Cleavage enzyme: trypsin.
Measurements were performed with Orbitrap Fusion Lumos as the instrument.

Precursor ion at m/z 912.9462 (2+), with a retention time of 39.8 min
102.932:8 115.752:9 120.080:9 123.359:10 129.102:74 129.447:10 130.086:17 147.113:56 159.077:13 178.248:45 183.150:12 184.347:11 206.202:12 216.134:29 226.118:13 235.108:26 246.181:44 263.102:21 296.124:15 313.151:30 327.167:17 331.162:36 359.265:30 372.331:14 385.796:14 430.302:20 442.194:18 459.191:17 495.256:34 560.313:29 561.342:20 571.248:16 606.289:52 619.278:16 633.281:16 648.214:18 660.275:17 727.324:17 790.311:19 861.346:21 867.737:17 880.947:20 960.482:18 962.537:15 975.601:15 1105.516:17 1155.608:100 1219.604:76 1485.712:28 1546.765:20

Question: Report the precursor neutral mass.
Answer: The value is 1823.878 Da, the product of (m/z − 1.00728) and 2.

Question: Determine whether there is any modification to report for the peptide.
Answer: Modified: yes (oxidation on M8).

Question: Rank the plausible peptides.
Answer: SKDFQPVM(+15.99)DEAMALVK (0.95)

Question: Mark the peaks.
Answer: 120.080 imm. F, 129.102 y1-H2O, 130.086 y1-NH3, 147.113 y1, 216.134 b2, 246.181 y2, 313.151 b3-H2O, 331.162 b3, 359.265 y3, 430.302 y4, 459.191 internal PVM(+15.99)D, 561.342 y5, 606.289 b5, 880.947 parent-CH4SO^2+, 1105.516 y10-NH3, 1155.608 y11-CH4SO, 1219.604 y11